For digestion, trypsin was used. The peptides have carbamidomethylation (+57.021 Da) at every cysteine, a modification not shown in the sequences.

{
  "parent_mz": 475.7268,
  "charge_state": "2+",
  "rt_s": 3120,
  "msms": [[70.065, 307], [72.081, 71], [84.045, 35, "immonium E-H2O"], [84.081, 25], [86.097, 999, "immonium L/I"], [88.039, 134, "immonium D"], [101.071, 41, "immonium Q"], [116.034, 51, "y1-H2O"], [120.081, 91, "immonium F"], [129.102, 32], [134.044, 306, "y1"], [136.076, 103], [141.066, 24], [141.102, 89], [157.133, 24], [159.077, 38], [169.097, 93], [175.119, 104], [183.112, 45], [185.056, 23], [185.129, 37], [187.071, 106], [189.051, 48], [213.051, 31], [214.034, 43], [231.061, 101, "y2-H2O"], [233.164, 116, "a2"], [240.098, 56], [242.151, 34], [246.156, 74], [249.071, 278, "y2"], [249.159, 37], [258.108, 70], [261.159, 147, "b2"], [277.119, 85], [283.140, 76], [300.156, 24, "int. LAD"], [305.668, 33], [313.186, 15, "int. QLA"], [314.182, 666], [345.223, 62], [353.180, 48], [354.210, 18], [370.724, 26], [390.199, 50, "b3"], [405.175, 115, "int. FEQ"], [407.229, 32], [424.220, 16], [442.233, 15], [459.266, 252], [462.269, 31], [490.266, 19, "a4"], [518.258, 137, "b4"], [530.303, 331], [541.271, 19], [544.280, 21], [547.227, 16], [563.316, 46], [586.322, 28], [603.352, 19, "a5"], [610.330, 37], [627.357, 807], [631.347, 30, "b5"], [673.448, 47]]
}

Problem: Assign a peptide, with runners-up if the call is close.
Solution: IFEQLADD, 99%